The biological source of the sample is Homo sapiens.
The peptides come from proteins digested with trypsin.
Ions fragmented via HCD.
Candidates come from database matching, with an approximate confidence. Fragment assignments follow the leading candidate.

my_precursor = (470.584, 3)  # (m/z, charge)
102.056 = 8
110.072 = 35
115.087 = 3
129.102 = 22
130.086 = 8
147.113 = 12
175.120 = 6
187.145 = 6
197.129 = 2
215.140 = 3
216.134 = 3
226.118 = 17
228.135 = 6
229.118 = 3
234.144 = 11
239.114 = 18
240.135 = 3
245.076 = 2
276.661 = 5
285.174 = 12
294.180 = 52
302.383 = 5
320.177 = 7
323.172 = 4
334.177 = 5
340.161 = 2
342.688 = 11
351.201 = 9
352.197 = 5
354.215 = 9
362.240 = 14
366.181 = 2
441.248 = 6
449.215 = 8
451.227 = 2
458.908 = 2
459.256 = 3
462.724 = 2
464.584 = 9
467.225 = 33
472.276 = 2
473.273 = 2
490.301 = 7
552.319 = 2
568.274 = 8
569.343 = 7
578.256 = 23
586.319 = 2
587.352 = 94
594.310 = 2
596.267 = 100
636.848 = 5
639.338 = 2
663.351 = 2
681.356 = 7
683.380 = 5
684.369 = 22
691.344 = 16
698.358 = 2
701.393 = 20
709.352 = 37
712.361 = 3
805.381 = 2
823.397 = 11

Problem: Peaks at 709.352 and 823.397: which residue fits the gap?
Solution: Gap of 114.045 observed, consistent with residue mass 114.043 for asparagine (N).

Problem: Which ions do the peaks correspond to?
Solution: 147.113 y1, 234.144 y2, 362.240 y3, 490.301 y4, 587.352 y5, 294.180 y5++, 701.393 y6, 351.201 y6++, 586.319 y10++, 636.848 y11++, 239.114 b2, 352.197 b3, 467.225 b4, 596.267 b5, 709.352 b6, 823.397 b7, 129.102 y1-H2O, 130.086 y1-NH3, 216.134 y2-H2O, 473.273 y4-NH3, 569.343 y5-H2O, 285.174 y5-H2O++, 683.380 y6-H2O, 684.369 y6-NH3, 342.688 y6-NH3++, 449.215 b4-H2O, 578.256 b5-H2O, 691.344 b6-H2O, 805.381 b7-H2O, 568.274 a5, 681.356 a6, 464.584 parent-H2O+++, 187.145 internal-TL-CO, 197.129 internal-TL-H2O, 215.140 internal-TL, 226.118 internal-PQ, 228.135 internal-LN, 229.118 internal-LD, 245.076 internal-DE, 340.161 internal-NPQ, 354.215 internal-PQK, 441.248 internal-PQKS, 102.056 imm E, 110.072 imm H

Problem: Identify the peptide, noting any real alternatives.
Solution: HTLDELNPQKSK
How sure: 0.99
Close rivals: -

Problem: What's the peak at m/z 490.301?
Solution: The peak at m/z 490.301 is y4: the last 4 residues (QKSK), charge 1+.